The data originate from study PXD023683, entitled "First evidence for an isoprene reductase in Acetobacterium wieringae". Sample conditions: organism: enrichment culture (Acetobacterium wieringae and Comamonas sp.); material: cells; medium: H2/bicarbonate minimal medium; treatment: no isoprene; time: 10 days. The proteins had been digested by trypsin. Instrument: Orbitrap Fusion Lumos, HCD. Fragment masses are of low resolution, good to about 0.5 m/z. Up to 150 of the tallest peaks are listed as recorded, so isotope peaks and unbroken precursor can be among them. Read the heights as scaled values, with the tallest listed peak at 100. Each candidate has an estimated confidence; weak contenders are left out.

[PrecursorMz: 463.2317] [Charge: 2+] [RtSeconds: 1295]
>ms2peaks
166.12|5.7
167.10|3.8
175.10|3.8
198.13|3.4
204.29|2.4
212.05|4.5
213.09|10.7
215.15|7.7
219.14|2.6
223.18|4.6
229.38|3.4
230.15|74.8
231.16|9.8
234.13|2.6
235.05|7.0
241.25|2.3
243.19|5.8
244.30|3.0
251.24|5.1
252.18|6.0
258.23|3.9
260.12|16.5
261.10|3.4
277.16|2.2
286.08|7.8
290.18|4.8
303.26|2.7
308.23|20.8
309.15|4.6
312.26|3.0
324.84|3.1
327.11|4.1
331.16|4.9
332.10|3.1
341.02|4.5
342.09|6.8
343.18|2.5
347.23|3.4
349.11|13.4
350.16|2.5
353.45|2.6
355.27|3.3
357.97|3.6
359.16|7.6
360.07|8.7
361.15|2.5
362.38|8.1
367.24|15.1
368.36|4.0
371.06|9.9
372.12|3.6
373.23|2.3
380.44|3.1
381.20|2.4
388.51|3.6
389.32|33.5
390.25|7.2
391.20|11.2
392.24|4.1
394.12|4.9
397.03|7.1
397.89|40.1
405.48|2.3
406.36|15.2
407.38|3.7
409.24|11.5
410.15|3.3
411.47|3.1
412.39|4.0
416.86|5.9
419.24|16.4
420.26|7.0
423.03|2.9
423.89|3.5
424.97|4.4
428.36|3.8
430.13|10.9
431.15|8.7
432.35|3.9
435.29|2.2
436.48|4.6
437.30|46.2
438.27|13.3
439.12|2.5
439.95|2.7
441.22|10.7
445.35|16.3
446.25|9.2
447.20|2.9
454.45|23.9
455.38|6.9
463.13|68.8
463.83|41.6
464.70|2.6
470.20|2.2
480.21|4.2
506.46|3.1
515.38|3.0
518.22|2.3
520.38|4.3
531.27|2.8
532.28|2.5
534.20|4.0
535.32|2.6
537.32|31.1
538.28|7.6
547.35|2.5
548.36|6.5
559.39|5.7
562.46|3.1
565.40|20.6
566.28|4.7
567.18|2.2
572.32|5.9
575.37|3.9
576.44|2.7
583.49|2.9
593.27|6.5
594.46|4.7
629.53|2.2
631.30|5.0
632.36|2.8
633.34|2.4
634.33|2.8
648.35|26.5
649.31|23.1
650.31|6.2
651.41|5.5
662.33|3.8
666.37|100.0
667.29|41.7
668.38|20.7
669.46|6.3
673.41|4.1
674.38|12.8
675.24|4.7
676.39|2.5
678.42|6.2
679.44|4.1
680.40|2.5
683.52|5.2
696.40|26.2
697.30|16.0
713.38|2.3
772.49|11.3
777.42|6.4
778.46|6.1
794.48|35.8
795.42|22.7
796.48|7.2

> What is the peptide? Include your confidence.
MKEGIHPN
Assignment confidence: firm

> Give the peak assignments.
213.09 [y2-NH3], 230.15 [y2], 243.19 [b2-NH3], 260.12 [b2], 367.24 [y3], 368.36 [y3 M+1], 389.32 [b3], 390.25 [b3 M+1], 397.89 [y7²⁺], 454.45 [precursor-H2O²⁺], 537.32 [y5], 538.28 [y5 M+1], 559.39 [b5], 648.35 [y6-H2O], 666.37 [y6], 667.29 [y6 M+1], 678.42 [b6-H2O], 696.40 [b6], 794.48 [y7], 795.42 [y7 M+1]